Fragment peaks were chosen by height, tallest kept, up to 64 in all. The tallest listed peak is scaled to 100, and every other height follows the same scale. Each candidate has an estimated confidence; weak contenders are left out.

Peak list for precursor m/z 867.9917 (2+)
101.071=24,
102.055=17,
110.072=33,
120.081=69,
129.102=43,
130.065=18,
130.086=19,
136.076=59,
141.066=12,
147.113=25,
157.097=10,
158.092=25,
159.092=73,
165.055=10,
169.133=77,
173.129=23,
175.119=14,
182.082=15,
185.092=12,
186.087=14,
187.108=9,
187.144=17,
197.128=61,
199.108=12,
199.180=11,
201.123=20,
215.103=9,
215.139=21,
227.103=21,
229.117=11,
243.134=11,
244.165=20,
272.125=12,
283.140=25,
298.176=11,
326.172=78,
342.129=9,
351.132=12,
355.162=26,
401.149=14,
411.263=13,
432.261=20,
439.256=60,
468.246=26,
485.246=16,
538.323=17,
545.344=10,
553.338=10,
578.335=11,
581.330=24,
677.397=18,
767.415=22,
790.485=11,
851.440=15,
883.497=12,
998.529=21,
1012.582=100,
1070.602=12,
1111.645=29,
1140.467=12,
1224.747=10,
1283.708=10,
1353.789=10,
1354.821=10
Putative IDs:
1. NAPVELVPEQLLWVK	secure
Mods: none
Monoisotopic mass: 1733.9716 Da
Bond coverage: 9 of 14
Taxon: Drosophila melanogaster
Observed mass: 1733.969 Da
Fragment matches: immonium Q at 101.071; immonium E at 102.055; y1-H2O at 129.102; y1-NH3 at 130.086; y1 at 147.113; a2 at 158.092; immonium W at 159.092; b2 at 186.087; b3 at 283.140; internal PVE at 326.172; internal PEQ at 355.162; y3 at 432.261; internal PVEL at 439.256; internal PEQL at 468.246; internal PVELV at 538.323; y4 at 545.344; internal PEQLL at 581.330; y11++ at 677.397; y8 at 1012.582; y9 at 1111.645; y10 at 1224.747; y11 at 1353.789

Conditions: The sample under study is from Drosophila melanogaster. Peptides were generated by digestion with trypsin. Acquired on Q Exactive with HCD.